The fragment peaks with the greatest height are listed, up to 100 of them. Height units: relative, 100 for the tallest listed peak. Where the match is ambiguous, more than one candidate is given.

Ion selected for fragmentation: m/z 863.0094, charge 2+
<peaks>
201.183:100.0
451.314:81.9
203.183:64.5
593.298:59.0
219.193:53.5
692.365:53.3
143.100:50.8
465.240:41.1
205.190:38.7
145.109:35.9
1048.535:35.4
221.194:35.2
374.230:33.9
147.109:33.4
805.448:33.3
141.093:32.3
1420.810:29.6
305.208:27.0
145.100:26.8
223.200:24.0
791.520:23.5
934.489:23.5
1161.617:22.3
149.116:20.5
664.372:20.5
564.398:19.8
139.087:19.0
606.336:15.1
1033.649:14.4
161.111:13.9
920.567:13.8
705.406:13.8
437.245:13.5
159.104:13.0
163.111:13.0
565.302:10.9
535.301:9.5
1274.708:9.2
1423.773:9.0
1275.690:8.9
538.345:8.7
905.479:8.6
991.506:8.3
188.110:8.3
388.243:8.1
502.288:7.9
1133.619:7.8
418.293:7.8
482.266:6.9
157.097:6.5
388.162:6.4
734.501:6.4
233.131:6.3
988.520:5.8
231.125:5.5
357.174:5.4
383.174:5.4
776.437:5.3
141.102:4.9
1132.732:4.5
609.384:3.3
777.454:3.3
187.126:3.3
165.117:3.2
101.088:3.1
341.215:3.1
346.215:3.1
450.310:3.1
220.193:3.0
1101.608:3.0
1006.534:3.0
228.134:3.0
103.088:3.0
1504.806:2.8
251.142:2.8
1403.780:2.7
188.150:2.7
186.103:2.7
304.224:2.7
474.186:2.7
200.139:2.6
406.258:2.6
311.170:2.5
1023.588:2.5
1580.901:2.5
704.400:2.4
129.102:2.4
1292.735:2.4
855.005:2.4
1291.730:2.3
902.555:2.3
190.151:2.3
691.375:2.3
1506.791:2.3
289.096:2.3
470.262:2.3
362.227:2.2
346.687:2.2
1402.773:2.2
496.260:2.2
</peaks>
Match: [iTRAQ8plex]-C[Carbamidomethyl]QVLEGGILK[iTRAQ8plex] (confidence 0.99)
Theoretical neutral mass: 1724.0116 Da
Bonds covered: 9 of 9
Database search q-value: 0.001
Neutral mass: 1724.004 Da
Residues whose order the peaks leave open: none
Ion assignments: y1 (451.31); y2 (564.40); y4 (734.50); y5 (791.52); y6 (920.57); y7 (1033.65); b1 (465.24); b2 (593.30); b3 (692.37); b4 (805.45); b5 (934.49); b6 (991.51); b7 (1048.54); b8 (1161.62); b9 (1274.71); y6-H2O (902.56); a1 (437.25); a2 (565.30); a3 (664.37); a4 (777.45); a8 (1133.62); GGI internal (228.13); QVL internal (341.22); LEGG internal (357.17); tag ion (305.21)

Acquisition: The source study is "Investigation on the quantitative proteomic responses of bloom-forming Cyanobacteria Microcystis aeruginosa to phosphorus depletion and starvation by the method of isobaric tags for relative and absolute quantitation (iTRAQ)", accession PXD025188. Species sampled: Microcystis aeruginosa. The sample: strain: FACHB-905; material: cells; medium: BG-11 with varied phosphorus; time: 7 days; mixed conditions: phosphorus 5.4 mg/L (2 replicates), 0.054 mg/L (3 replicates), 0 mg/L (3 replicates); fraction: SCX fraction 6. The proteins were cleaved with trypsin. Instrument: Q Exactive HF, HCD.